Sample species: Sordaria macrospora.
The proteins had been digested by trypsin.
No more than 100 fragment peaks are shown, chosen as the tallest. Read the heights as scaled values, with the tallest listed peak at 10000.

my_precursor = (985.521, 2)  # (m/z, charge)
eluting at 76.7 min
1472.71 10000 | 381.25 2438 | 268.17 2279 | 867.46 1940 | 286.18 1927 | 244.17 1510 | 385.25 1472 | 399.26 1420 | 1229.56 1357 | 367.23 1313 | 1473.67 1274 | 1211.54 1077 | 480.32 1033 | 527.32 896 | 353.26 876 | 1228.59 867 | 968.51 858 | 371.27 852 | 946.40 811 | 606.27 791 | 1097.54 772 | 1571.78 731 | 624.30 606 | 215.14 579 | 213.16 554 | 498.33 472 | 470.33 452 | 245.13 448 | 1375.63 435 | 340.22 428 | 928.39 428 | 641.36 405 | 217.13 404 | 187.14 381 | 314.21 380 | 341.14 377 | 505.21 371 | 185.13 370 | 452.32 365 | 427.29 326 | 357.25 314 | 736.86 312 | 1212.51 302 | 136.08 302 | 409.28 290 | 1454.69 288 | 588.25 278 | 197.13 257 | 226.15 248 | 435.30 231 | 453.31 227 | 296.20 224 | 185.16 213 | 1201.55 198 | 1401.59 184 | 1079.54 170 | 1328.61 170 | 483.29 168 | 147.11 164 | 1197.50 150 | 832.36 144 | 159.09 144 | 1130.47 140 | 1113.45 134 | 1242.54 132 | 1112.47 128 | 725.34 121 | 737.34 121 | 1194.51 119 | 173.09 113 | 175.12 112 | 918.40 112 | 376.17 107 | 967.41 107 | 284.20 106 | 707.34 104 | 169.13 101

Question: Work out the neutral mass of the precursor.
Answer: The value is 1969.027 Da, the product of (m/z − 1.00728) and 2.

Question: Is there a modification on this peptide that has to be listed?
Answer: No, nothing to report.

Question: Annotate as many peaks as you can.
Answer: 147.11 is y1, 169.13 is VP-CO internal, 173.09 is AT internal, 185.13 is b2, 185.16 is IV-CO internal, 187.14 is TI-CO internal, 197.13 is VP internal, 213.16 is IV internal, 215.14 is TI internal, 217.13 is PF-CO internal, 226.15 is y2-H2O, 244.17 is y2, 245.13 is PF internal, 268.17 is b3-H2O, 286.18 is b3, 296.20 is TIV-H2O internal, 314.21 is TIV internal, 341.14 is PEN internal, 371.27 is a4, 376.17 is PFM internal, 381.25 is b4-H2O, 385.25 is ATIV internal, 399.26 is b4, 470.33 is a5, 480.32 is b5-H2O, 498.33 is b5, 505.21 is PFME internal, 527.32 is y5, 624.30 is PENPSV internal, 641.36 is y6, 736.86 is y13++, 867.46 is y8, 968.51 is y9, 1079.54 is y10-H2O, 1097.54 is y10, 1228.59 is y11, 1454.69 is y13-H2O, 1472.71 is y13, 1571.78 is y14

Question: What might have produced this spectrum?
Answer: LATIVPFMETPENPSVPK
Confidence: near certain, 99%

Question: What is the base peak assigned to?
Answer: The peak at m/z 1472.71 is assigned to y13, which represents the last 13 residues (PFMETPENPSVPK), charge 1+.

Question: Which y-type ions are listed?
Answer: y1, y2, y5, y6, y8, y9, y10, y11, y13 and y14.

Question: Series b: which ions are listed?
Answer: b2, b3, b4 and b5.

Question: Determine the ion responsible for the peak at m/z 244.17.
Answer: m/z 244.17, ion y2, the last 2 residues (PK), charge 1+.